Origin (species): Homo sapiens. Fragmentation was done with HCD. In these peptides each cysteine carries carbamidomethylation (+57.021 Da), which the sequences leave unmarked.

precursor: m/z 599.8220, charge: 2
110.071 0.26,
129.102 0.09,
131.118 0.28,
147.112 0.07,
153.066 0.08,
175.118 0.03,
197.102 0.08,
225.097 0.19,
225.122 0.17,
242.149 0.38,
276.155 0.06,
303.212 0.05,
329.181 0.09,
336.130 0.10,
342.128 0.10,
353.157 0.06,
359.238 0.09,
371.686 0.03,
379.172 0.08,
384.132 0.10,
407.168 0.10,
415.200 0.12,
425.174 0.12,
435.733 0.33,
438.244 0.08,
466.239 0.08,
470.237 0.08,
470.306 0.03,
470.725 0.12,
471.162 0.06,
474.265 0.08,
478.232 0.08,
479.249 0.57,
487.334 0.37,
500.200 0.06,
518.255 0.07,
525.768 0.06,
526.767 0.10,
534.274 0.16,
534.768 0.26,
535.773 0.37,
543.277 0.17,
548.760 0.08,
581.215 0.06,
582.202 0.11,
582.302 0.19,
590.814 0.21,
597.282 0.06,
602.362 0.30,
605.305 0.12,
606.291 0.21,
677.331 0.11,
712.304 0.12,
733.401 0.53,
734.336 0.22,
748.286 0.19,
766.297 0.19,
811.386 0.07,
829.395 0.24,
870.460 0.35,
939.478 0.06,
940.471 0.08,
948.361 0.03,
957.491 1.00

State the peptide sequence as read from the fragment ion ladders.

With m/z 599.8220 and charge 2+, the precursor has a neutral mass of 1197.629 Da.

Series: y; read from: C-terminus; start: water plus a proton (19.018):
y1 147.112: +128.094 = K
y2 303.212: +156.100 = R
y4 487.334: +184.122 = a gap that could be A + L/I
y5 602.362: +115.028 = D
y6 733.401: +131.039 = M
y7 870.460: +137.059 = H
y8 957.491: +87.031 = S
Delta mass, final y ion to intact peptide (MH+): 241.15 = a gap that could be L/I + Q

b ladder as read from the N-terminus, with a proton (1.007) as the base:
b2 242.149: +241.142 = a gap that could be L/I + Q
b3 329.181: +87.032 = S
b4 466.239: +137.058 = H
b5 597.282: +131.043 = M
b6 712.304: +115.022 = D

The steps fix [gap 241.142]SHMD[gap 184.122]RK, where a mass stands for residues that they leave open.

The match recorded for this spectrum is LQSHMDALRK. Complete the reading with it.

The gap of 241.142 is LQ, calculated 241.143.
The gap of 184.122 is AL, calculated 184.121.
The whole peptide comes to 1197.629 Da, against 1197.629 measured.

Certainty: 0.99
Fragment assignments: {"y1+": 147.112, "y2+": 303.212, "y4+": 487.334, "y5+": 602.362, "y6+": 733.401, "y7+": 870.460, "y7++": 435.733, "y8+": 957.491, "y8++": 479.249, "y9++": 543.277, "b2+": 242.149, "b3+": 329.181, "b4+": 466.239, "b5+": 597.282, "b6+": 712.304, "b9++": 526.767, "y1-H2O+": 129.102, "y4-NH3+": 470.306, "y8-H2O+": 939.478, "y8-NH3+": 940.471, "y9-H2O++": 534.274, "y9-NH3++": 534.768, "b2-NH3+": 225.122, "b9-NH3++": 518.255, "a4+": 438.244, "parent-H2O++": 590.814, "int(SH-CO)": 197.102, "int(SH)": 225.097, "int(QSH)": 353.157, "int(HMD)": 384.132, "int(SHMD)": 471.162, "imm H": 110.071}